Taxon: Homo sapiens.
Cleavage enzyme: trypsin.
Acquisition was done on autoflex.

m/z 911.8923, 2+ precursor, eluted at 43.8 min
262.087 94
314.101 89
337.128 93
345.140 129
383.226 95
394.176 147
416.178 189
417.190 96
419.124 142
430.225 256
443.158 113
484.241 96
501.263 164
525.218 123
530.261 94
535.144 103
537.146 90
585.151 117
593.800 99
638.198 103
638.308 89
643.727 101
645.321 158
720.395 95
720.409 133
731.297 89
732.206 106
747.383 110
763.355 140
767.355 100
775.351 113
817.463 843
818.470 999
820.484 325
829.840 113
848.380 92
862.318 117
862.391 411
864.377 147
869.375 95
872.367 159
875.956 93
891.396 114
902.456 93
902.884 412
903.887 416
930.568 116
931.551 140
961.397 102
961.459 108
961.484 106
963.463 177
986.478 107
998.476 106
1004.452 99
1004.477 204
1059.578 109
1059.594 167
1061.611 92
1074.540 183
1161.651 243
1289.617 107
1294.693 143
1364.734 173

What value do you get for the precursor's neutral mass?
1821.770 Da, calculated as (m/z − 1.00728) × 2.

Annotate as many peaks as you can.
394.176 y3 | 525.218 y4 | 638.308 y5 | 775.351 y6 | 862.391 y7 | 961.459 y8 | 1074.540 y9 | 1289.617 y11 | 645.321 y11++ | 767.355 y13++ | 419.124 b3 | 862.318 b7 | 961.397 b8 | 732.206 b6-NH3 | 829.840 b14-H2O++ | 262.087 a2 | 902.884 precursor-H2O++

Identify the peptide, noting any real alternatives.
* EC[Carbamidomethyl]EDSQLVSHLMSC[Carbamidomethyl]K - very high

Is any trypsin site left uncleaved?
No, none.

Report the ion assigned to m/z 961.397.
The ion b8 accounts for m/z 961.397: the first 8 residues (ECEDSQLV), charge 1+.

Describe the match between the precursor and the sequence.
The calculated m/z is 911.8921, so the error is +0.3 ppm.